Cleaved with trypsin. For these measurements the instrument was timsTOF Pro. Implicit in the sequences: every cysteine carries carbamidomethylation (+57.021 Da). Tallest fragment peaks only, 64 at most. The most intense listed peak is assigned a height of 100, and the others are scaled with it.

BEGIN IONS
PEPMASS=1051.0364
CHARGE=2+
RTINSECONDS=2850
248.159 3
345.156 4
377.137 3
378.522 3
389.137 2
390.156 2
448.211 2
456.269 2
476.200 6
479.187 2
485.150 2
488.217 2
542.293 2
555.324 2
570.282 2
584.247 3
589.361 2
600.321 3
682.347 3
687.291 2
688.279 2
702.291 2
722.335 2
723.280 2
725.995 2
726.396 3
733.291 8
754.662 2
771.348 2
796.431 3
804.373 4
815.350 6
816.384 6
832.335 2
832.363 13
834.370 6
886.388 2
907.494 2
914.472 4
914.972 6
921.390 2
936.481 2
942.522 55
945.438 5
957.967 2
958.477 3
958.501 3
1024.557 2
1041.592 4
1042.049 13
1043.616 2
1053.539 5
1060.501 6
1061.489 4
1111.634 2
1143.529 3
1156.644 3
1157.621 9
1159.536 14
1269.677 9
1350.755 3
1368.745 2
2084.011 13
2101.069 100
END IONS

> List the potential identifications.
1. VNMMEQVLDVPQQEVITK: 99%

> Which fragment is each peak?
[(248.159, "y2"), (345.156, "b3"), (476.200, "b4"), (488.217, "internal MEQV"), (589.361, "y5"), (733.291, "b6"), (804.373, "a7"), (815.350, "b7-NH3"), (832.363, "b7"), (942.522, "y8"), (945.438, "b8"), (1024.557, "y9-NH3"), (1041.592, "y9"), (1042.049, "precursor-H2O^2"), (1060.501, "b9"), (1156.644, "y10"), (1159.536, "b10"), (1350.755, "y12-H2O"), (2101.069, "precursor")]

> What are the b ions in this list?
b3, b4, b6, b7, b8, b9 and b10.

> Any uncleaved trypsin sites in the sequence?
Missed cleavages: none.

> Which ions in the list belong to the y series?
y2, y5, y8, y9 and y10.

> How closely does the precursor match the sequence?
Calculated m/z: 1051.0370; error: -0.6 ppm.